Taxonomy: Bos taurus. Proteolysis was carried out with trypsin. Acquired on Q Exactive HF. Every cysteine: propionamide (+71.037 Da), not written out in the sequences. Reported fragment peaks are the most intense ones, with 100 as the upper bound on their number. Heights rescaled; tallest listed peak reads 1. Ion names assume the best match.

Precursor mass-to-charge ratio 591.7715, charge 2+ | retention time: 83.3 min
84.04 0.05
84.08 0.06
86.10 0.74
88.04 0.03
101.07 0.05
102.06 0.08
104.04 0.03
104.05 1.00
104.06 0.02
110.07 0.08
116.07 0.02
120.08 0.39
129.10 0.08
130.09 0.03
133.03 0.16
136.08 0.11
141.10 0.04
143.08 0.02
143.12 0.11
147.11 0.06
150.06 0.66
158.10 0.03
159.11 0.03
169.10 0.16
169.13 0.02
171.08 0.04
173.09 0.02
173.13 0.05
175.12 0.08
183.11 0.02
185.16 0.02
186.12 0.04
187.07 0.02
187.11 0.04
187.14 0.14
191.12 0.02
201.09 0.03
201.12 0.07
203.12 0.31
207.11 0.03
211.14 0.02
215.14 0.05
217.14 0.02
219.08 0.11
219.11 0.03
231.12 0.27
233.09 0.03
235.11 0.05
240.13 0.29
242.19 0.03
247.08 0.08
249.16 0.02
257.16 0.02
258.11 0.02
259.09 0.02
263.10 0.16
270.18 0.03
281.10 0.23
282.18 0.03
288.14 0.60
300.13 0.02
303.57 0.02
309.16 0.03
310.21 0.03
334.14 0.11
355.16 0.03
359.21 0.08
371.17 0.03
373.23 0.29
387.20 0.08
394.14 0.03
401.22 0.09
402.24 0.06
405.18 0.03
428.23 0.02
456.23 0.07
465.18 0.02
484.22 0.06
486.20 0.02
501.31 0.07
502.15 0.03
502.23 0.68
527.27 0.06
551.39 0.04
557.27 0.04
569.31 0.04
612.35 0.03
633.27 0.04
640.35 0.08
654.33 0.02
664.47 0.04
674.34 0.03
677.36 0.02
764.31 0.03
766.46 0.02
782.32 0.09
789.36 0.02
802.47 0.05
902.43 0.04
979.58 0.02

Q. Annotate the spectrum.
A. 150.06: y1; 281.10: y2; 782.32: y7; 231.12: b2; 288.14: b3; 401.22: b4; 569.31: b6; 640.35: b7; 764.31: y7-H2O; 203.12: a2; 373.23: a4; 141.10: internal PA-CO; 143.08: internal AA; 169.10: internal PA; 191.12: internal AF-CO; 211.14: internal IP; 219.08: internal DM-CO; 219.11: internal AF; 235.11: internal FD-CO; 240.13: internal PAA; 247.08: internal DM; 263.10: internal FD; 270.18: internal VGI; 282.18: internal IPA; 334.14: internal AFD; 387.20: internal PAAF; 394.14: internal FDM; 405.18: internal AAFD; 465.18: internal AFDM; 502.23: internal PAAFD; 633.27: internal PAAFDM; 86.10: Imm-L/I; 88.04: Imm-D; 104.05: Imm-M; 120.08: Imm-F

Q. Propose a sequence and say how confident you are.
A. MVGIPAAFDMM [0.99]